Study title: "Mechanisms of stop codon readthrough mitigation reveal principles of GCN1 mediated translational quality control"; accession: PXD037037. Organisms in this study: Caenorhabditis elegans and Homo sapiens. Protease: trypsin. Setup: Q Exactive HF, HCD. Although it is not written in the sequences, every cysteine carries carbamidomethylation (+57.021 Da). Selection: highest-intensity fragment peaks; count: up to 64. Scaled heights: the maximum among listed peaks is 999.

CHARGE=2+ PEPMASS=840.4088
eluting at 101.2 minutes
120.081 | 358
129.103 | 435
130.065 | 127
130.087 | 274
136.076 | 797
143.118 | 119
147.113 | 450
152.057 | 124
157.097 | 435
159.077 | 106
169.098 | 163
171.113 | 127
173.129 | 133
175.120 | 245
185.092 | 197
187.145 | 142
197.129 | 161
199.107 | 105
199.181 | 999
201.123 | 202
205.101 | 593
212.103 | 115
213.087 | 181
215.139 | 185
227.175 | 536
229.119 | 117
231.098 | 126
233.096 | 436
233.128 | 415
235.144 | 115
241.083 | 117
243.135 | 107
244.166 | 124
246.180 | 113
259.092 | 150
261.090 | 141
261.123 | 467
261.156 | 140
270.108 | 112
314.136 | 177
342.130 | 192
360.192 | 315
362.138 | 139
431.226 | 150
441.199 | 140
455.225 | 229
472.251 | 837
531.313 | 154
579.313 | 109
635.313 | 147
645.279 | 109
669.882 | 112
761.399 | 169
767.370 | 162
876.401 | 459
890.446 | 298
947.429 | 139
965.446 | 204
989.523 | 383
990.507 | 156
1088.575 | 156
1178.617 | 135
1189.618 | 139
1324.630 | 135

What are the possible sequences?
TMEETVVETEGEVVK
Confidence in the match: 99%

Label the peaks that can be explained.
147.113 → y1+ +K
246.180 → y2+ +V
531.313 → y5+ +GEV
761.399 → y7+ +TE
890.446 → y8+ +E
989.523 → y9+ +V
1088.575 → y10+ +V
1189.618 → y11+ +T
233.096 → b2+ +TM
362.138 → b3+ +E
129.103 → y1-H2O+
130.087 → y1-NH3+
205.101 → a2+

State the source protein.
Arrestin C-terminal-like domain-containing protein (arrd-25, Q17624, Caenorhabditis elegans), residues 431 to 445.

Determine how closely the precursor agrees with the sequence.
Using the theoretical m/z of 840.4058, one obtains an error of +3.5 ppm.